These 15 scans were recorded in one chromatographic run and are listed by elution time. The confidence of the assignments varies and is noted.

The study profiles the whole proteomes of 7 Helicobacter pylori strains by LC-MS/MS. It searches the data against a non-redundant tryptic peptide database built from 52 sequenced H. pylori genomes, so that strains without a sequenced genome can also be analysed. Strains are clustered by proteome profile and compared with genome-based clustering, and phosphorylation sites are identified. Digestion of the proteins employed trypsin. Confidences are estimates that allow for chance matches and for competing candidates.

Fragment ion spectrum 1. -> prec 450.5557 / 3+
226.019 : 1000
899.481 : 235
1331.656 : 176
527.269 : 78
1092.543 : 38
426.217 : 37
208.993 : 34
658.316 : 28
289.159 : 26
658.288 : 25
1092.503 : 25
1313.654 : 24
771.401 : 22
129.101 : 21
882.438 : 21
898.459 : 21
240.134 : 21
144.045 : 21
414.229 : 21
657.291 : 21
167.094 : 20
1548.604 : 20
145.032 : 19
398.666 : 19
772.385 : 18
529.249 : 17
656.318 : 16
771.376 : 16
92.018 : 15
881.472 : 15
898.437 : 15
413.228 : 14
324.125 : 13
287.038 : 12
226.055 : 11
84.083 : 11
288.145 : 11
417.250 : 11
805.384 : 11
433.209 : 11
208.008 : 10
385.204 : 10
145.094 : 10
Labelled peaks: 289.16 = y2 | 426.22 = y3 | 527.27 = y4 | 656.32 = y5 | 385.20 = y6²⁺ | 898.44 = y7 | 1092.50 = y8 | 240.13 = b2-H2O | 805.38 = b6-H2O
Putative peptide: EKH[Carbamidomethyl]ELETHNR - uncertain

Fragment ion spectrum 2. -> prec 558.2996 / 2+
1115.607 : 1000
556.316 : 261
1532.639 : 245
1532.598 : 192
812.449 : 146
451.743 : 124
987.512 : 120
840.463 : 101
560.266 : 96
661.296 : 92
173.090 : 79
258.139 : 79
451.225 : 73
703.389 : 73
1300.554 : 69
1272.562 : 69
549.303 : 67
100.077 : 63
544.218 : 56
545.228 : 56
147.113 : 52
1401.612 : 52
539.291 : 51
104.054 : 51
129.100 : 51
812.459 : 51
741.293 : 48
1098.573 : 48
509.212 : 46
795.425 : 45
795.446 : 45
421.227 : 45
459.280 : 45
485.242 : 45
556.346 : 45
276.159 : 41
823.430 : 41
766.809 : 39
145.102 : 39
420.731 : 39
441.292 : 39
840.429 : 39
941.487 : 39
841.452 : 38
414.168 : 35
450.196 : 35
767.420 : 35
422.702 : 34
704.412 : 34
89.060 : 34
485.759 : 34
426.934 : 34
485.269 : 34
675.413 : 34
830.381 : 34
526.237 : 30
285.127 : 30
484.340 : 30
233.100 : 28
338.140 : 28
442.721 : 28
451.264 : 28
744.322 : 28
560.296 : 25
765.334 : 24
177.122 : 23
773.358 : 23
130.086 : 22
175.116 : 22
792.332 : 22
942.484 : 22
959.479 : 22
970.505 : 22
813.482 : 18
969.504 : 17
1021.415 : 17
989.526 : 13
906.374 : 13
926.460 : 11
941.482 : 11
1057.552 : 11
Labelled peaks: 147.11 = y1 | 276.16 = y2 | 959.48 = y7 | 441.29 = b3 | 556.32 = b4 | 703.39 = b5 | 840.46 = b6 | 420.73 = b6²⁺ | 969.50 = b7 | 485.24 = b7²⁺ | 130.09 = y1-NH3 | 941.48 = y7-H2O | 942.48 = y7-NH3 | 539.29 = b4-NH3 | 823.43 = b6-NH3 | 812.45 = a6 | 549.30 = parent-H2O²⁺
Putative peptide: RVK[Carbamidomethyl]DFHEK - uncertain; alternatively [Carbamidomethyl]-RVKDFHEK - outside chance
Localization is not certain.

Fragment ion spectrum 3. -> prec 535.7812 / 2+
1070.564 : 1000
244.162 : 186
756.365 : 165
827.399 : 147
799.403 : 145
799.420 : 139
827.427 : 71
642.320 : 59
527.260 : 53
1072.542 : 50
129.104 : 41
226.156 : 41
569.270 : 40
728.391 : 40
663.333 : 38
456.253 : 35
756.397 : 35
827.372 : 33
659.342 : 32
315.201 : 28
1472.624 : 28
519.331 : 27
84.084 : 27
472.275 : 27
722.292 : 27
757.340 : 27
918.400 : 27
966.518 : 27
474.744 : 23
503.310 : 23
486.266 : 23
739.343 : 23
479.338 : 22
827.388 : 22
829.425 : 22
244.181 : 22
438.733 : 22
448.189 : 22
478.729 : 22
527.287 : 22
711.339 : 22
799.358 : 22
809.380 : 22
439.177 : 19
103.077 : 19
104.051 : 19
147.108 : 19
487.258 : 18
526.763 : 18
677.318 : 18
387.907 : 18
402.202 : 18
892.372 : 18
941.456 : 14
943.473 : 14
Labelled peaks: 244.16 = y2 | 315.20 = y3 | 486.27 = y5 | 456.25 = b3 | 642.32 = b5 | 756.37 = b6 | 827.40 = b7 | 226.16 = y2-H2O | 739.34 = b6-NH3 | 809.38 = b7-H2O | 799.40 = a7 | 527.26 = parent-NH3²⁺ | 1070.56 = parent
Putative peptide: [Carbamidomethyl]-RIEEGNAPK - uncertain; alternatively RIE[Carbamidomethyl]EGNAPK - outside chance
Localization is not certain.

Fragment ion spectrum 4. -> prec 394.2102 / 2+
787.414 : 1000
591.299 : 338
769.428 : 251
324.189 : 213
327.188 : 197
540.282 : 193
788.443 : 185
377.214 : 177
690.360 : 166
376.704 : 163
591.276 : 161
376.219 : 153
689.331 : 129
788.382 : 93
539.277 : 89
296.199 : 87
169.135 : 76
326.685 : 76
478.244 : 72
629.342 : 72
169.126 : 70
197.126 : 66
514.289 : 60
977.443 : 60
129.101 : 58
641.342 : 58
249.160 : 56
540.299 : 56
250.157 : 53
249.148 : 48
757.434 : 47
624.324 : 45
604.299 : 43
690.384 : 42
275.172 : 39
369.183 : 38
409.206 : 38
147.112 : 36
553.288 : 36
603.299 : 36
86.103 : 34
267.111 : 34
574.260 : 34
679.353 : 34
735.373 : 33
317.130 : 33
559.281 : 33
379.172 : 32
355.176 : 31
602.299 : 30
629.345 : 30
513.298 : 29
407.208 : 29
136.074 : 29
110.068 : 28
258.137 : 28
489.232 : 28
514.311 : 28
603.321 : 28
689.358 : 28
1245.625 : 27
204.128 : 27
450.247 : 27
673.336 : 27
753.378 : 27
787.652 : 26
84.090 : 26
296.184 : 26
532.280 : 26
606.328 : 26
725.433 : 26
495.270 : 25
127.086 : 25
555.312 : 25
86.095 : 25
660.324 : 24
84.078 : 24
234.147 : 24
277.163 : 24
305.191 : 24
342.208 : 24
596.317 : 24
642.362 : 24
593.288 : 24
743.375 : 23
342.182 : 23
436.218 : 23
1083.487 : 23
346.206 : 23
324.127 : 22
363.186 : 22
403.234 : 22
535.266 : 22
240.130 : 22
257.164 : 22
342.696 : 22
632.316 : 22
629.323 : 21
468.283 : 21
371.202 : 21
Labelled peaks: 147.11 = y1 | 275.17 = y2 | 403.23 = y3 | 591.30 = y5 | 690.36 = y6 | 197.13 = b2 | 129.10 = y1-H2O | 257.16 = y2-H2O | 574.26 = y5-NH3 | 673.34 = y6-NH3 | 169.14 = a2 | 787.41 = parent
Putative peptide: PVGMQQK - favoured

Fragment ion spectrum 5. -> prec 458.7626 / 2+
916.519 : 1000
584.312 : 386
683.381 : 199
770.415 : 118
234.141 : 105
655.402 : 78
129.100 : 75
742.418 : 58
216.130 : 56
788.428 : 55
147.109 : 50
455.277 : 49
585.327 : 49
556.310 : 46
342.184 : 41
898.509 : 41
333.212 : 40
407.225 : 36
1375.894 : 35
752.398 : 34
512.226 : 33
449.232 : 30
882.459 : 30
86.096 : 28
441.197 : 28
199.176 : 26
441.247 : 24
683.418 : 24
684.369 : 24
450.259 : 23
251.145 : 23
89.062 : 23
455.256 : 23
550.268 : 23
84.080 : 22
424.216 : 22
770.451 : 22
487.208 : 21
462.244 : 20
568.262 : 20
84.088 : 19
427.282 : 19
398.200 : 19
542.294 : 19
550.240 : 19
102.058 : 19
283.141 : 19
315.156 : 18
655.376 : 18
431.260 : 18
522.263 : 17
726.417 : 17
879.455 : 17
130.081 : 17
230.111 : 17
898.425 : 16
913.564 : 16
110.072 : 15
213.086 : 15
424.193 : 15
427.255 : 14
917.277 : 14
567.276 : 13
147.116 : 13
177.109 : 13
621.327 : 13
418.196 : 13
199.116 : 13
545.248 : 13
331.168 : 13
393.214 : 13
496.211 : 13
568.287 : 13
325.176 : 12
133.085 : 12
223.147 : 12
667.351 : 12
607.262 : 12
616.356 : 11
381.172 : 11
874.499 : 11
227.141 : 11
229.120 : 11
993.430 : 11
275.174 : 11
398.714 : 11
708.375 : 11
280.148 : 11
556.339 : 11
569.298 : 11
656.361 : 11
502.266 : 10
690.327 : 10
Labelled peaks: 234.14 = y2 | 333.21 = y3 | 342.18 = b2 | 455.28 = b3 | 584.31 = b4 | 683.38 = b5 | 770.42 = b6 | 129.10 = y1-H2O | 752.40 = b6-H2O | 427.28 = a3 | 742.42 = a6 | 916.52 = parent | 84.08 = immonium K-NH3 | 86.10 = immonium L/I
Putative peptide: [Carbamidomethyl]-RQLEVSK - uncertain

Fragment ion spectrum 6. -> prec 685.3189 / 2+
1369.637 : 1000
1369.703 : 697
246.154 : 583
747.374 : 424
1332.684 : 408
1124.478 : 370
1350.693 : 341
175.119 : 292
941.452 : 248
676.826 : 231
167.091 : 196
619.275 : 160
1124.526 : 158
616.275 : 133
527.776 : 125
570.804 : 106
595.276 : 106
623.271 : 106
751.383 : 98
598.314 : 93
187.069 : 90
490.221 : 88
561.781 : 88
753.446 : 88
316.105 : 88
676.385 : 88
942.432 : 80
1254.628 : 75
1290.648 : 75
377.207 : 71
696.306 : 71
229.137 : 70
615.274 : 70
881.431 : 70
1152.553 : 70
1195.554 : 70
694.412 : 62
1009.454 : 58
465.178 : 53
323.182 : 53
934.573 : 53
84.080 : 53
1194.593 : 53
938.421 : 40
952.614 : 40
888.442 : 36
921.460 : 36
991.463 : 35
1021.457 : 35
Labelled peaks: 175.12 = y1 | 246.15 = y2 | 490.22 = y4 | 619.28 = y5 | 747.37 = y6 | 941.45 = y7 | 527.78 = y8²⁺ | 1254.63 = y10 | 187.07 = b2 | 623.27 = b5 | 751.38 = b6 | 1009.45 = b8 | 1124.48 = b9 | 991.46 = b8-H2O | 1369.64 = parent | 84.08 = immonium K-NH3
Putative peptide: DAELH[Carbamidomethyl]KEEDAR - favoured

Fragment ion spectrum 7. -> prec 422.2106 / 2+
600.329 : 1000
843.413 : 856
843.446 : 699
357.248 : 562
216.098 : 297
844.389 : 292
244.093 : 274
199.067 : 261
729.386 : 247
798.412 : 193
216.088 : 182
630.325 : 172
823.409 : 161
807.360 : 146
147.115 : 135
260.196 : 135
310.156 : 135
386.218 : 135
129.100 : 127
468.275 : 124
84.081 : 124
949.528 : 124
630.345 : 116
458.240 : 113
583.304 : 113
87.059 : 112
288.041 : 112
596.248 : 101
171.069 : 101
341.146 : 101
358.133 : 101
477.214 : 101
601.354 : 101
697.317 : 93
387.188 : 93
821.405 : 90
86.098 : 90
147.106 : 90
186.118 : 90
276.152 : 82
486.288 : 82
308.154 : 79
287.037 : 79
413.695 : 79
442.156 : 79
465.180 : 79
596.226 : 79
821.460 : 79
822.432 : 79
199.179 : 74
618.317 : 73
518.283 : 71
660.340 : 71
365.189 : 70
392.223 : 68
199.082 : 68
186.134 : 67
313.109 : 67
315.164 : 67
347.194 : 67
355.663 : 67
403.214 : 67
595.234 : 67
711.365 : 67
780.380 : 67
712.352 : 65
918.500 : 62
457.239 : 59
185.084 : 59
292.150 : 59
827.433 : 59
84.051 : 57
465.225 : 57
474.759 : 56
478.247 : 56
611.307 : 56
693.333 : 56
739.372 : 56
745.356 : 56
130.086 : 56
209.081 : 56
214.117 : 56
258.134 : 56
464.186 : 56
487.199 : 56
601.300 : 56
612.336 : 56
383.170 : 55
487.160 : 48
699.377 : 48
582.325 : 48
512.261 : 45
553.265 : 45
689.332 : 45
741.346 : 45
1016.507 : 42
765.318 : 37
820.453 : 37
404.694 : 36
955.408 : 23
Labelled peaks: 147.12 = y1 | 260.20 = y2 | 357.25 = y3 | 486.29 = y4 | 600.33 = y5 | 729.39 = y6 | 365.19 = y6²⁺ | 244.09 = b2 | 358.13 = b3 | 697.32 = b6 | 130.09 = y1-NH3 | 468.28 = y4-H2O | 582.33 = y5-H2O | 583.30 = y5-NH3 | 711.37 = y6-H2O | 712.35 = y6-NH3 | 216.10 = a2 | 413.70 = parent-NH3²⁺ | 843.41 = parent | 341.15 = int NEP | 84.08 = immonium K-NH3 | 86.10 = immonium L/I
Putative peptide: [Carbamidomethyl]-GENEPLK - favoured

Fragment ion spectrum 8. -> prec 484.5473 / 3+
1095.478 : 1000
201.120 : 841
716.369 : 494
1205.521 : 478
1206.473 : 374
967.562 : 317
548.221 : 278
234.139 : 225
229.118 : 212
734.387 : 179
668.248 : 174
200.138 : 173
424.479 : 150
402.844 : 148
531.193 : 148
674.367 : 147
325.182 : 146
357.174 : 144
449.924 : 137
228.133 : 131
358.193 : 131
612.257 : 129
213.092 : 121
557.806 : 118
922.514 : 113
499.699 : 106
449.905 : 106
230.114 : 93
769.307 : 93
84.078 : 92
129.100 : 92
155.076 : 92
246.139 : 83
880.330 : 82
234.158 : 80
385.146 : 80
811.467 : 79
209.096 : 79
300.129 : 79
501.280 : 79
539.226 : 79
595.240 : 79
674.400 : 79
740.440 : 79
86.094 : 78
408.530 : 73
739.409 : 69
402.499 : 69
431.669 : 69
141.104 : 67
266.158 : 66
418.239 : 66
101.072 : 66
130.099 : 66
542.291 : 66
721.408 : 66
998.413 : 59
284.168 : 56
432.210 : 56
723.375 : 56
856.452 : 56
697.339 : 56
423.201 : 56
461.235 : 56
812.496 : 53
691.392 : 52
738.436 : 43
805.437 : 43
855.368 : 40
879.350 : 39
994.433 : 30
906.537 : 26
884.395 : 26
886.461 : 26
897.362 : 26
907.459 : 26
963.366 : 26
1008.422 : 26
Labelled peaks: 300.13 = y2 | 531.19 = y4 | 668.25 = y5 | 769.31 = y6 | 897.36 = y7 | 998.41 = y8 | 1095.48 = y9 | 612.26 = y10²⁺ | 229.12 = b2 | 357.17 = b3 | 879.35 = y7-H2O | 880.33 = y7-NH3 | 539.23 = y9-H2O²⁺ | 1205.52 = y10-H2O | 1206.47 = y10-NH3 | 201.12 = a2 | 230.11 = int TQ | 86.09 = immonium L/I
Putative peptide: DIQPTQTHAC[Carbamidomethyl]SH[Carbamidomethyl] - favoured

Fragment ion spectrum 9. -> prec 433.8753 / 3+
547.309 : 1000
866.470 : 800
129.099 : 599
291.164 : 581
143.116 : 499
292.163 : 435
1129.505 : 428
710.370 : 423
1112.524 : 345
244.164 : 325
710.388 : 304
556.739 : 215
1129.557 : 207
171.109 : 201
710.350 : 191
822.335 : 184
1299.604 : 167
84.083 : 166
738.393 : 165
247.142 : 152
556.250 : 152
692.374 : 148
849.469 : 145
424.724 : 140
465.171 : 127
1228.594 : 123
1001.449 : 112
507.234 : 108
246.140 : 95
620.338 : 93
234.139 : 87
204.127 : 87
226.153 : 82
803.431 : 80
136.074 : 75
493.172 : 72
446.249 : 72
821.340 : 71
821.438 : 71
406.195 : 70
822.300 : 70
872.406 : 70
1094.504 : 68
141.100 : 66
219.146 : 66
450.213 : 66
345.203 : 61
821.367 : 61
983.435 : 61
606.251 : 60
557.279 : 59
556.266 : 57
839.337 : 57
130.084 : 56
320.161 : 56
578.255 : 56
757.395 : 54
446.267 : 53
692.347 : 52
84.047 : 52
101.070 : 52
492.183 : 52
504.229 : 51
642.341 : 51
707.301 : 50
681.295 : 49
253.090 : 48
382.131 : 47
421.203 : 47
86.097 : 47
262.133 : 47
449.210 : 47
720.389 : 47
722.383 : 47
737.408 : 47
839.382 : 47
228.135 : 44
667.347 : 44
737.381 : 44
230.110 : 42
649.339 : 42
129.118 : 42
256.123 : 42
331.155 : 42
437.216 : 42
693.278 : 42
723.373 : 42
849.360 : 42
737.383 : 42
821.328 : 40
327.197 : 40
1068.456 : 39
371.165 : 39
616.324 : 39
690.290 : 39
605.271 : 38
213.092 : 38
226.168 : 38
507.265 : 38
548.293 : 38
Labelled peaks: 450.21 = y4 | 757.40 = y6 | 872.41 = y7 | 1001.45 = y8 | 1129.51 = y9 | 1228.59 = y10 | 171.11 = b2 | 130.08 = y1-NH3 | 331.16 = y3-H2O | 983.44 = y8-H2O | 556.25 = y9-H2O²⁺ | 556.74 = y9-NH3²⁺ | 143.12 = a2 | 1299.60 = parent | 86.10 = immonium L/I | 101.07 = immonium Q
Putative peptide: AVQEDH[Carbamidomethyl]ITDSK - outside chance; alternatively AVQEDHITD[Carbamidomethyl]SK - outside chance; alternatively AVQEDHITDSK[Carbamidomethyl] - outside chance; alternatively AVQED[Carbamidomethyl]HITDSK - outside chance
Localization is not certain.

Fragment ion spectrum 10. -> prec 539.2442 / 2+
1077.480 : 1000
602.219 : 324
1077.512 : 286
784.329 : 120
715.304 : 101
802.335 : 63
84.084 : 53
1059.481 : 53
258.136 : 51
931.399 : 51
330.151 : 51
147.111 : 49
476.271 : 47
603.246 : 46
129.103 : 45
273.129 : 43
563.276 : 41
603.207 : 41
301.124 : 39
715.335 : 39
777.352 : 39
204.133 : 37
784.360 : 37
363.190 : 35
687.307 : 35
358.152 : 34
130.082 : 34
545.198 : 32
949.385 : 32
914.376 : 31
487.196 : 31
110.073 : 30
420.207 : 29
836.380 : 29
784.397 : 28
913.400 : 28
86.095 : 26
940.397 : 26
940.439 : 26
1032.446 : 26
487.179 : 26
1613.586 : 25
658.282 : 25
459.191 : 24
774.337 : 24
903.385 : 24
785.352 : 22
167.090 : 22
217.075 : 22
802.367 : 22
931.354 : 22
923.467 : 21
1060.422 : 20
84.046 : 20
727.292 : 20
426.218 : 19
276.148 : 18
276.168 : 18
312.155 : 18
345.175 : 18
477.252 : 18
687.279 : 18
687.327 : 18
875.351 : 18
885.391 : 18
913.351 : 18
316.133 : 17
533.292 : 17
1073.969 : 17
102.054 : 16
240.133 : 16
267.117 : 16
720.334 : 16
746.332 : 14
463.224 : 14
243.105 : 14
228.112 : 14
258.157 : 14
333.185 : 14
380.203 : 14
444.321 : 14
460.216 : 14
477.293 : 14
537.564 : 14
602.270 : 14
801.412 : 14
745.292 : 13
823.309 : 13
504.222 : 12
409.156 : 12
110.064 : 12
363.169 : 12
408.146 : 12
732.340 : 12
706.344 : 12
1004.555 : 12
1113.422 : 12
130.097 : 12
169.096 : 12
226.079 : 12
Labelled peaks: 147.11 = y1 | 363.19 = y3 | 476.27 = y4 | 720.33 = y6 | 358.15 = b2 | 487.20 = b3 | 602.22 = b4 | 715.30 = b5 | 802.34 = b6 | 129.10 = y1-H2O | 345.18 = y3-H2O | 784.33 = b6-H2O | 913.35 = b7-H2O | 167.09 = a1 | 330.15 = a2 | 459.19 = a3 | 687.31 = a5 | 774.34 = a6 | 1077.48 = parent | 86.10 = immonium L/I | 102.05 = immonium E | 110.07 = immonium H
Putative peptide: [Carbamidomethyl]-HYEDLSEK - uncertain; alternatively HYE[Carbamidomethyl]DLSEK - outside chance; alternatively H[Carbamidomethyl]YEDLSEK - outside chance
Localization is not certain.

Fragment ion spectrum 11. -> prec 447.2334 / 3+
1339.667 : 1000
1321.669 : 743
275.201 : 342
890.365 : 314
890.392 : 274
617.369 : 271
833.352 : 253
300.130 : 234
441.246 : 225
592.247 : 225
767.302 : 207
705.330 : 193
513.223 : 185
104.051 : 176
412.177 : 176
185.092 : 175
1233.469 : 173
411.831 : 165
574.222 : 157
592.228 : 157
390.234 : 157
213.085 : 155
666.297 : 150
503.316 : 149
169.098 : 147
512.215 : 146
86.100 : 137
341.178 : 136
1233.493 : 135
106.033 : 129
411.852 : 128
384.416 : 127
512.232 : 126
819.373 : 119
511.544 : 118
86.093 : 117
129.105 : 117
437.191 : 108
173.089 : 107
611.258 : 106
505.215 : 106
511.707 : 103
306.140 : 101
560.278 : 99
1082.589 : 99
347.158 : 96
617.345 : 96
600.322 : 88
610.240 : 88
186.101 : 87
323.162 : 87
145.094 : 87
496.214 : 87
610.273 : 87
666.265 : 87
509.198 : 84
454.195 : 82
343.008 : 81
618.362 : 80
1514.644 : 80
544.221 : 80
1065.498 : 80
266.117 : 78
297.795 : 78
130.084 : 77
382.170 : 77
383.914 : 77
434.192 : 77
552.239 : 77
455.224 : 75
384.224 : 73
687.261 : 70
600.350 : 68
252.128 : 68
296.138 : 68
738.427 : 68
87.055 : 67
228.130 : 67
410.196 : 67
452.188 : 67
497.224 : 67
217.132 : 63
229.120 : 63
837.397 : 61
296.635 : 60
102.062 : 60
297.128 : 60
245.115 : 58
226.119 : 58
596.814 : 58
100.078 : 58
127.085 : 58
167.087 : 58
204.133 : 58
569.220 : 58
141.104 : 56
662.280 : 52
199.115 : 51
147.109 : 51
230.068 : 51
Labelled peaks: 390.23 = y3 | 503.32 = y4 | 617.37 = y5 | 1082.59 = y9 | 452.19 = b3 | 837.40 = b7 | 1065.50 = b9 | 130.08 = y1-NH3 | 596.81 = y10-H2O²⁺ | 505.22 = b4-H2O | 592.25 = b5-H2O | 705.33 = b6-H2O | 819.37 = b7-H2O | 410.20 = b7-H2O²⁺ | 87.06 = immonium N
Putative peptide: EQH[Carbamidomethyl]ASLNLDKK - outside chance; alternatively [Carbamidomethyl]-EQHASLNLDKK - outside chance
Localization is not certain.

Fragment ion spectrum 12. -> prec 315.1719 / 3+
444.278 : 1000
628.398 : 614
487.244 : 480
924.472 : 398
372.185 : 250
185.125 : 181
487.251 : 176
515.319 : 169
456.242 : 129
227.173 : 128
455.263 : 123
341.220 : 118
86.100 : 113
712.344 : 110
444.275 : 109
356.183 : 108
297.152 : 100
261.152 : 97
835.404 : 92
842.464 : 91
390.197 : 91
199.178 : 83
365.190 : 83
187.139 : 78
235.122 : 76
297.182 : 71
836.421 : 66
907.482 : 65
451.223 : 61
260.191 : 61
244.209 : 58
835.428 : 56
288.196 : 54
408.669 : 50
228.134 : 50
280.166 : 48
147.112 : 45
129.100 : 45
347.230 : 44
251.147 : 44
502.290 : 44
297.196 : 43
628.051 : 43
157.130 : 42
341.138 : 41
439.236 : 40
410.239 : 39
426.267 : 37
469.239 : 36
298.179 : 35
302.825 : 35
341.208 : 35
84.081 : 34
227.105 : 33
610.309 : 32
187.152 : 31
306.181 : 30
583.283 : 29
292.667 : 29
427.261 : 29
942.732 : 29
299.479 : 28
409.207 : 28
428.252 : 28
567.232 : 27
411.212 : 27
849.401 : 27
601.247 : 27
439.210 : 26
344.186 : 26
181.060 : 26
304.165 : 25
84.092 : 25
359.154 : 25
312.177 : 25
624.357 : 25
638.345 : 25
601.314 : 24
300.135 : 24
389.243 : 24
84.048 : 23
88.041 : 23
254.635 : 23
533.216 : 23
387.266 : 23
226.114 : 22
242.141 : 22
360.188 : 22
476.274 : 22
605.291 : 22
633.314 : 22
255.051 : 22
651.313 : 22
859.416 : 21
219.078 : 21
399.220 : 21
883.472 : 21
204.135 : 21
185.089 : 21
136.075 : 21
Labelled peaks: 147.11 = y1 | 261.15 = y2 | 390.20 = y3 | 487.25 = y4 | 227.17 = b2 | 341.22 = b3 | 455.26 = b4 | 372.19 = y3-H2O | 469.24 = y4-H2O | 235.12 = y4-H2O²⁺ | 583.28 = y5-H2O | 199.18 = a2 | 84.08 = immonium K-NH3
Putative peptide: LLNNPENK isolated at M+2 - probable
Monoisotopic mass: 940.4978 Da | Explained intensity: 17%

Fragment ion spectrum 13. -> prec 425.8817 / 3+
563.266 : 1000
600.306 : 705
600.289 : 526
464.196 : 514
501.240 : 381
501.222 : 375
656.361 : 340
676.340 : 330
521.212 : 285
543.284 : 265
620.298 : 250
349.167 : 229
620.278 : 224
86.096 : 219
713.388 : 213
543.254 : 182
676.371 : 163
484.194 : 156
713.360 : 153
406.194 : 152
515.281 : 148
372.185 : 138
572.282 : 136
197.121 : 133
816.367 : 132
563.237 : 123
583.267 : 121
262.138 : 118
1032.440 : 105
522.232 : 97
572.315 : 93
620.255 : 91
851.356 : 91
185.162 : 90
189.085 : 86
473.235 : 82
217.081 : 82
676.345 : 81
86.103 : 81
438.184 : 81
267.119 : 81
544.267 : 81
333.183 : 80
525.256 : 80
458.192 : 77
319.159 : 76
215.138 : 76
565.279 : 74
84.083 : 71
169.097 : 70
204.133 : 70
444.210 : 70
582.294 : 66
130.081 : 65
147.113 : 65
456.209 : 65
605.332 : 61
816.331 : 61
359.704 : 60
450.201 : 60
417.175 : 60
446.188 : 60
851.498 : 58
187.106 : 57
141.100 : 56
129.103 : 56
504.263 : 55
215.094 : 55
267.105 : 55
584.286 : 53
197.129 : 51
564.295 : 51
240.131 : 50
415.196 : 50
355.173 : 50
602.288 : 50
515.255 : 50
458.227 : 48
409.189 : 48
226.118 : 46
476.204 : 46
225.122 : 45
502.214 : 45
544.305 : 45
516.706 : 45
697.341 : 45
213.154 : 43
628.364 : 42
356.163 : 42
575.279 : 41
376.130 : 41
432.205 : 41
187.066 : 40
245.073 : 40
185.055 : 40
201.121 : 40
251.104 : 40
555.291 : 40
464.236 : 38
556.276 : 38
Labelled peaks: none made
Putative peptide: unassigned

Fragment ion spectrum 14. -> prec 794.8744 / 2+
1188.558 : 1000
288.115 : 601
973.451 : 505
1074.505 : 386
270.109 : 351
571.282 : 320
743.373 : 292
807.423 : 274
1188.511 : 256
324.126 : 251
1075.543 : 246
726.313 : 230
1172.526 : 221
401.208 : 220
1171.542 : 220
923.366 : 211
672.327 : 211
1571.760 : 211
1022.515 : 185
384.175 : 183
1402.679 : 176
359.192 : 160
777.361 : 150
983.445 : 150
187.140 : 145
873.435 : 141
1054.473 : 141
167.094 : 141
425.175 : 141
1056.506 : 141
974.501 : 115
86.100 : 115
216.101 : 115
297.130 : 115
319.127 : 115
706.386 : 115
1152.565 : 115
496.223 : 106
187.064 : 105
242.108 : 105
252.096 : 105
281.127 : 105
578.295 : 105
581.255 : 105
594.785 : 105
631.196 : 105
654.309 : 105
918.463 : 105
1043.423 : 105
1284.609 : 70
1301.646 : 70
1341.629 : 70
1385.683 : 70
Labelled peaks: 571.28 = y4 | 672.33 = y5 | 743.37 = y6 | 973.45 = y8 | 1074.51 = y9 | 1188.56 = y10 | 594.79 = y10²⁺ | 1301.65 = y11 | 1402.68 = y12 | 288.12 = b3 | 401.21 = b4 | 359.19 = y3-H2O | 654.31 = y5-H2O | 1056.51 = y9-H2O | 1171.54 = y10-NH3 | 1284.61 = y11-NH3 | 270.11 = b3-H2O | 425.18 = int TH[Carbamidomethyl]E
Putative peptide: ADTINTTEATH[Carbamidomethyl]ETK - favoured

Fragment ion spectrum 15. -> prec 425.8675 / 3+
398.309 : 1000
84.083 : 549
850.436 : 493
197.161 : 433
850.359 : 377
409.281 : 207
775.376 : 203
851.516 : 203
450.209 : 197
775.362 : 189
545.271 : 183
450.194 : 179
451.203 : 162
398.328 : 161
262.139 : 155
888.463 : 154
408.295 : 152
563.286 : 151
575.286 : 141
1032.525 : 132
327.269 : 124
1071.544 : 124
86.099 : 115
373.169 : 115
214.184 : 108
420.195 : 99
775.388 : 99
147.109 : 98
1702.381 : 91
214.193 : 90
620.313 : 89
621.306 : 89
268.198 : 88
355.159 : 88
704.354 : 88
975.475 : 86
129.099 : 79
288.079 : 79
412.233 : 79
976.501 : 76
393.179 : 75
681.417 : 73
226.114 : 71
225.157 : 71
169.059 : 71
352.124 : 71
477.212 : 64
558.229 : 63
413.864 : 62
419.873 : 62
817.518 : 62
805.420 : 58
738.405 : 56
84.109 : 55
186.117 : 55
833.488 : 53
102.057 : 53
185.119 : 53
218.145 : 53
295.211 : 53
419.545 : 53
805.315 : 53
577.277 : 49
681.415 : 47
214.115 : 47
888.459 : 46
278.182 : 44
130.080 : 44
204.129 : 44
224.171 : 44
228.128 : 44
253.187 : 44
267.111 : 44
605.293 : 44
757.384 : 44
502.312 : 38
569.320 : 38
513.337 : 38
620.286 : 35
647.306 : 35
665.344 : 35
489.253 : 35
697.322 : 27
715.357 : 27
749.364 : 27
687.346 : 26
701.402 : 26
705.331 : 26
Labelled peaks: 412.23 = y3 | 575.29 = y4 | 775.38 = y6 | 888.46 = y7 | 1032.53 = y9 | 545.27 = y10²⁺ | 169.06 = b2-H2O | 419.87 = parent-H2O³⁺ | 420.20 = parent-NH3³⁺ | 86.10 = immonium L/I
Putative peptide: EGGGSLAEYH[Carbamidomethyl]AK - uncertain